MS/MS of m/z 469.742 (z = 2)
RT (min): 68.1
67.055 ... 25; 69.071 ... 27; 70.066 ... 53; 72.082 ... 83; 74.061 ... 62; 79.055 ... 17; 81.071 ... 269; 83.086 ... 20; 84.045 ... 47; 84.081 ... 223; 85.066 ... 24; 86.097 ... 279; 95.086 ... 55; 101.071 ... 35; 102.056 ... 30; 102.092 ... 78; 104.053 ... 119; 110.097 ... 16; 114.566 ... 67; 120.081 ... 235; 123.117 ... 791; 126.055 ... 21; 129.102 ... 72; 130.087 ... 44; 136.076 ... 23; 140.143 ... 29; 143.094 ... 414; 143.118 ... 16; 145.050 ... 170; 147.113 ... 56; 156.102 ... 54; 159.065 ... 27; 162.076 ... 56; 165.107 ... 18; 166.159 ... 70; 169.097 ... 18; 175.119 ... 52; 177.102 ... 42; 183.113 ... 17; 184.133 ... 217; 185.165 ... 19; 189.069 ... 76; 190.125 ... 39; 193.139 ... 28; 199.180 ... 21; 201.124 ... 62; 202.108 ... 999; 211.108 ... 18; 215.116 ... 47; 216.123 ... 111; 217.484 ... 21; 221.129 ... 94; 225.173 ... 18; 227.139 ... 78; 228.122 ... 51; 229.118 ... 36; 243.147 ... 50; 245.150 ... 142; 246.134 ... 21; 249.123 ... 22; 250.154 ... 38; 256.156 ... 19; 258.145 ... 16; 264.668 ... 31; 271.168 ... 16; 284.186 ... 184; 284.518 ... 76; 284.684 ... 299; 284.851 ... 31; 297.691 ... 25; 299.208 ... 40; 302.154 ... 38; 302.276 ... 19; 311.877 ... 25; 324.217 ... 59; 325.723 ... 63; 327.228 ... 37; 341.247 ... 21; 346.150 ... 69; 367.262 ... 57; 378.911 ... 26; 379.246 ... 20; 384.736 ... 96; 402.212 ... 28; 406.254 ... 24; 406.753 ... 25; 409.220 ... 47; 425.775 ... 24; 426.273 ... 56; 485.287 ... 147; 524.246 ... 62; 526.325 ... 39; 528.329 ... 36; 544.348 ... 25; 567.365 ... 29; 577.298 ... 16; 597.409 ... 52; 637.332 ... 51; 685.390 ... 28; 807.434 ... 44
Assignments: 175.119 -> y1, 409.220 -> y3, 524.246 -> y4, 637.332 -> y5, 807.434 -> y7, 189.069 -> b2, 302.154 -> b3, 86.097 -> imm. L/I, 104.053 -> imm. M, 120.081 -> imm. F
Assignment: MGLLDSFR
Confidence: 0.90
Elemental formula: C41H67N11O12S
Share of listed intensity explained: 13%
Backbone bonds with an ion: 6 of 7
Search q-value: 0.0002
From protein: ADP,ATP carrier protein (Esi_0295_0041, D7FVM4)
Residues: 422-429
Organism: Ectocarpus siliculosus
Observed mass: 937.469 Da

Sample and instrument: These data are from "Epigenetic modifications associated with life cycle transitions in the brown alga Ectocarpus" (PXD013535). The material is from Ectocarpus siliculosus. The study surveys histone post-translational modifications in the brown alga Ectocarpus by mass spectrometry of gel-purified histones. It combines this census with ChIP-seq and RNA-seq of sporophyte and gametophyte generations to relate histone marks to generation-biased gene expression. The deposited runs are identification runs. The sample: strain: Ec32; material: histones from isolated nuclei; extract: acid-extracted histones, SDS-PAGE gel band, protease digest. Digestion protease: trypsin. The spectra come from Q Exactive HF-X, and fragmentation was by HCD.